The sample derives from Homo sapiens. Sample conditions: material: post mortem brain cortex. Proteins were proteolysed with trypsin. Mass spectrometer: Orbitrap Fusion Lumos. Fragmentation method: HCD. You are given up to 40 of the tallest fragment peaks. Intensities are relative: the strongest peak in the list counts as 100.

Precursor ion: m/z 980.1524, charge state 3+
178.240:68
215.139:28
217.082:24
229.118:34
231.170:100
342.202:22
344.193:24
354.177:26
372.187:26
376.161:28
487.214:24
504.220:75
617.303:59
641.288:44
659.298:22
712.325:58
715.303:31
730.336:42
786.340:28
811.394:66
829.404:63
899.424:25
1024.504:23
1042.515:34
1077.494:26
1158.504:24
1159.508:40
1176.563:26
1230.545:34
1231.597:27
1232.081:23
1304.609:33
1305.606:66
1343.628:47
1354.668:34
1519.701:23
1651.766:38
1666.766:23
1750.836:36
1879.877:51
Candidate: GTGGVDTAAVGGVFDVSNADRLGFSEVELV - fairly high, 90%
Modifications: none | Theoretical neutral mass: 2937.4356 Da | Precursor error: -0.1 ppm | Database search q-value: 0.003 | Protein: Creatine kinase B-type (CKB, P12277) | Protein positions: 321-350 | Species: Homo sapiens | Termini: one end was not made by the enzyme | Order taken from the database: G1-V5, T7-A8, G11-V13, F14-D15, V16-E28, L29-V30
Fragment matches:
DT internal	217.082
EV internal	229.118
y2	231.170
y3-H2O	342.202
a5	344.193
b5-H2O	354.177
b5	372.187
b6	487.214
b8-H2O	641.288
b8	659.298
b9-H2O	712.325
b9	730.336
b10-H2O	811.394
b10	829.404
b13-H2O	1024.504
b13	1042.515
b26-NH3^2+	1232.081
b15	1304.609